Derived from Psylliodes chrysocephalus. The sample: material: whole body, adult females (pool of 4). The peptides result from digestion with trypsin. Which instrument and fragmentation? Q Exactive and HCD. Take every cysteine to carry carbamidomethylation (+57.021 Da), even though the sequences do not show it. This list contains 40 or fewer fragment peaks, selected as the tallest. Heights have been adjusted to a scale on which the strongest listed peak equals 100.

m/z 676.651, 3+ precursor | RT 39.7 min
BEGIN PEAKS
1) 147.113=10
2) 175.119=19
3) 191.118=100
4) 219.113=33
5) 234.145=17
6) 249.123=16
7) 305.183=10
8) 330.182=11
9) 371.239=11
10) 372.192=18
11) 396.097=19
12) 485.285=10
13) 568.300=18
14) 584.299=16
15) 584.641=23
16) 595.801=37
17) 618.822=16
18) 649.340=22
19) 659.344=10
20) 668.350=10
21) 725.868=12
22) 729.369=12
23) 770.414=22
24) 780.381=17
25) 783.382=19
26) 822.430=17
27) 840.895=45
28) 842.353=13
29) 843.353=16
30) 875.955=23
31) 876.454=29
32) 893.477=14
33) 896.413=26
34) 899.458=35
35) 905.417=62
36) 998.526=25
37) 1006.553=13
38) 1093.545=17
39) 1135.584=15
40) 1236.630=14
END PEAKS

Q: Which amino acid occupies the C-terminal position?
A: The residue is arginine (R).

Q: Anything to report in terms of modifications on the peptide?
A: Modifications to report: none.

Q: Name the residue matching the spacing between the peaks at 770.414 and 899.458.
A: The spacing comes out at 129.044. That corresponds to glutamate (E), residue mass 129.043.

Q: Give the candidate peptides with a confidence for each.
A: AFEDDDVTHVEGEVNPVR - 0.99

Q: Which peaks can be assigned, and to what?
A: y1 +R (175.119); y3 +PV (371.239); y4 +N (485.285); y7 +GEV (770.414); y8 +E (899.458); y9 +V (998.526); y10 +H (1135.584); y10++ (568.300); y11 +T (1236.630); y11++ (618.822); y12++ +V (668.350); y13++ +D (725.868); y14++ +D (783.382); y15++ +D (840.895); y16++ +E (905.417); b2 +AF (219.113); y12-H2O++ (659.344); y16-H2O++ (896.413); a2 (191.118)

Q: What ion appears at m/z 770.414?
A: mz=770.414; ion=y7; description=the last 7 residues (GEVNPVR), charge 1+

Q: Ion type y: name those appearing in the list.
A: y1, y3, y4, y7, y8, y9, y10, y11, y12, y13, y14, y15 and y16.